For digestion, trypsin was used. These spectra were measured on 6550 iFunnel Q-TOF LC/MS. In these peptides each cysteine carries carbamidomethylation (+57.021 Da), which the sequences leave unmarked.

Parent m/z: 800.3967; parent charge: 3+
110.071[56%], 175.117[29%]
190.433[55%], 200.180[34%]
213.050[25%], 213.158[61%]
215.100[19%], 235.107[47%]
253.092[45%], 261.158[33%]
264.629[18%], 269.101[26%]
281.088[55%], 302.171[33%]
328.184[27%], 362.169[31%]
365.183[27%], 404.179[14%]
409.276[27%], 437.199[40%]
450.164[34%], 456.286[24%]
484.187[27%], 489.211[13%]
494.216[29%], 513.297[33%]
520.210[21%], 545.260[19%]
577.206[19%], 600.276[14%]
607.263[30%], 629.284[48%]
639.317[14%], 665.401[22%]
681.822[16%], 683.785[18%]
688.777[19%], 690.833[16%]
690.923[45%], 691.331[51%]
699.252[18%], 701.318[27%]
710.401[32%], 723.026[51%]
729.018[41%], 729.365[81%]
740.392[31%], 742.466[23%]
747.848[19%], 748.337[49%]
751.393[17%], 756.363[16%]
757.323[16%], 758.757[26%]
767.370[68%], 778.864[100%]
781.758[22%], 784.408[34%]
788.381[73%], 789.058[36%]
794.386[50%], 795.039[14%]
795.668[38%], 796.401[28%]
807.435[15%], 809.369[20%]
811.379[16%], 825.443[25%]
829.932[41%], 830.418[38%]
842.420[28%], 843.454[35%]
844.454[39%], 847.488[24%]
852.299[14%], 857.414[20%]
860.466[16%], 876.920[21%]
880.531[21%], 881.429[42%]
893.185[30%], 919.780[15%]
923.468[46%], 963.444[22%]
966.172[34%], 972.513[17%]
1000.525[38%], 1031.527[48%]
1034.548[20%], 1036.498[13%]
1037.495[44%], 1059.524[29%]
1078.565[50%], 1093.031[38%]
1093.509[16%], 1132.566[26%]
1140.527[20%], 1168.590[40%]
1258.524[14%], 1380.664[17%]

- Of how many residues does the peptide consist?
  20 residues long.

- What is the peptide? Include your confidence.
  VDLFYLHMPDHSTPVEETLR
Confidence: secure, 99%

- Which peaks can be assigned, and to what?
  110.07 immonium H, 175.12 y1, 215.10 b2, 328.18 b3, 365.18 y6-NH3++, 681.82 y12-H2O++, 690.83 y12++, 691.33 y17+++, 729.37 y6-NH3, 747.85 y13-NH3++, 751.39 b6, 756.36 y13++, 767.37 y19+++, 778.86 b13++, 794.39 prec-H2O+++, 825.44 y7-H2O, 843.45 y7, 876.92 b15++, 881.43 y15++, 1031.53 y9, 1036.50 y17++, 1093.03 y18++, 1168.59 y10, 1380.66 y12